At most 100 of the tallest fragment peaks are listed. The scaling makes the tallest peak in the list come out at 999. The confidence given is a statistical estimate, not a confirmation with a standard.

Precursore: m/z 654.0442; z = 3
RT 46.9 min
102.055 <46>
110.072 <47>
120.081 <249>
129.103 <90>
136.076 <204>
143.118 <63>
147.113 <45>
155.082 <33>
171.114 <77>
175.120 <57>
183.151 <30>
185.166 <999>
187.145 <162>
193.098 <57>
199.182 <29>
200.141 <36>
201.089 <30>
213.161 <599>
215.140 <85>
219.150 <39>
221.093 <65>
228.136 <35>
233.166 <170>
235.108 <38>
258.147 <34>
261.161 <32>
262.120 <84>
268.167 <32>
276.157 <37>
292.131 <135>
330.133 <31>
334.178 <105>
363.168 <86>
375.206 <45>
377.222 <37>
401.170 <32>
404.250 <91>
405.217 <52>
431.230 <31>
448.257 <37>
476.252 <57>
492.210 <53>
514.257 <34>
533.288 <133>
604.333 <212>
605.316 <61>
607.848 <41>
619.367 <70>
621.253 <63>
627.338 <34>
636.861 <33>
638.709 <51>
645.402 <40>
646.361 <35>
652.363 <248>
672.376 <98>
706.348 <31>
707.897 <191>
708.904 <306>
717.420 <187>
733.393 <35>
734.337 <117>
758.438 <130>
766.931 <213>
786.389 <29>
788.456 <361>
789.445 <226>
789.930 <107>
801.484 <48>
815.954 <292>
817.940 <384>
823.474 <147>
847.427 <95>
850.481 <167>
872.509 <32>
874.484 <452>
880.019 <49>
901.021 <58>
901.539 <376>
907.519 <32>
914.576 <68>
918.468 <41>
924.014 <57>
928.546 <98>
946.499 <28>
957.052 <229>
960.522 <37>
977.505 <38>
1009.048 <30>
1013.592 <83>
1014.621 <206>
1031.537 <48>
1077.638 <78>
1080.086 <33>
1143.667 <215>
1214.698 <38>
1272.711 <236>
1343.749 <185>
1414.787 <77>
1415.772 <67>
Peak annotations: 147.113 = y1+ +K, 276.157 = y2+ +E, 404.250 = y3+ +K, 604.333 = y5+ +AE, 717.420 = y6+ +L, 788.456 = y7+ +A, 901.539 = y8+ +L, 1014.621 = y9+ +I, 1143.667 = y10+ +E, 1272.711 = y11+ +E, 636.861 = y11++, 1343.749 = y12+ +A, 672.376 = y12++, 1414.787 = y13+ +A, 707.897 = y13++, 817.940 = y15++ +GY, 874.484 = y16++ +I, 924.014 = y17++ +V, 213.161 = b2+ +IV, 946.499 = b9+, 129.103 = y1-H2O+, 258.147 = y2-H2O+, 185.166 = a2+, 143.118 = internal-IG-CO, 171.114 = internal-IG, 193.098 = internal-GY-CO, 201.089 = internal-AE, 221.093 = internal-GY, 235.108 = internal-YA, 292.131 = internal-GYA, 330.133 = internal-AEE, 334.178 = internal-IGY, 363.168 = internal-GYAA, 401.170 = internal-AAEE, 405.217 = internal-IGYA, 102.055 = Imm-E, 136.076 = Imm-Y
Best match: IVIGYAAEEILALAEKEK
Confidence in the match: 99%
Modifications: none | Elemental formula: C90H150N20O28 | Calculated monoisotopic mass: 1959.0928 Da | Precursor mass error: +9.1 ppm | Bonds covered: 15 of 17 | Precursor neutral mass: 1959.111 Da | Residues the ladder does not order: G4-Y5, A14-E15
Looks chimeric with: FIGIDSLHYITIEGLLR, charge 3, m/z 654.04; its peaks: 175.120 = y1+, 261.161 = b2+, 801.484 = y7+, 914.576 = y8+, 1077.638 = y9+, 1214.698 = y10+

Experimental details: Species in the dataset: Nitratidesulfovibrio vulgaris str. Hildenborough and Methanococcus maripaludis S2. Conditions of this sample: material: whole cells; medium: CCMA medium, anaerobic, 37 °C; time: stationary phase. The proteins underwent trypsin digestion. Mass spectrometer: Orbitrap Exploris 480. Fragmentation method: HCD.